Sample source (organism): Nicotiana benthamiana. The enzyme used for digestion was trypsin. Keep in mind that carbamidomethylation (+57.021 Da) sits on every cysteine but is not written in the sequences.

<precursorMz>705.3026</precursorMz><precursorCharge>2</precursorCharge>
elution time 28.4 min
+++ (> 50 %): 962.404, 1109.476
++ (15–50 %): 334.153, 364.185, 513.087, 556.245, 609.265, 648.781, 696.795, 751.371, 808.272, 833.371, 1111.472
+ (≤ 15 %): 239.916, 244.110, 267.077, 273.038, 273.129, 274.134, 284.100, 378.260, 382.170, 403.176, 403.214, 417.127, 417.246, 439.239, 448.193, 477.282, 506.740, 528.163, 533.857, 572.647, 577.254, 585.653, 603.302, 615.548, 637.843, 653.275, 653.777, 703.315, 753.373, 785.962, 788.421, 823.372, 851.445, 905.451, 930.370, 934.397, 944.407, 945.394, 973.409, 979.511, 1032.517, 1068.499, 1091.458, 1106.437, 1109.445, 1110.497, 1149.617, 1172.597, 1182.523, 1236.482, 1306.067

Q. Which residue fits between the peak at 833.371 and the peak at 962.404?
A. Taking the difference yields 129.033, in agreement with glutamate (E), residue mass 129.043.

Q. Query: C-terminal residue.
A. Arginine, symbol R.

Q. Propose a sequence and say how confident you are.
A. NWFEDDDALER
ID confidence: 0.99
Runners-up: none

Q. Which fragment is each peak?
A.
- 284.10: b2-17
- 334.15: internal WF
- 417.13: internal DDDA
- 417.25: y3
- 448.19: b3
- 603.30: y5
- 696.80: precursor-17(2+)
- 833.37: y7
- 944.41: y8-18
- 945.39: y8-17
- 962.40: y8
- 1091.46: y9-18
- 1106.44: b9
- 1109.48: y9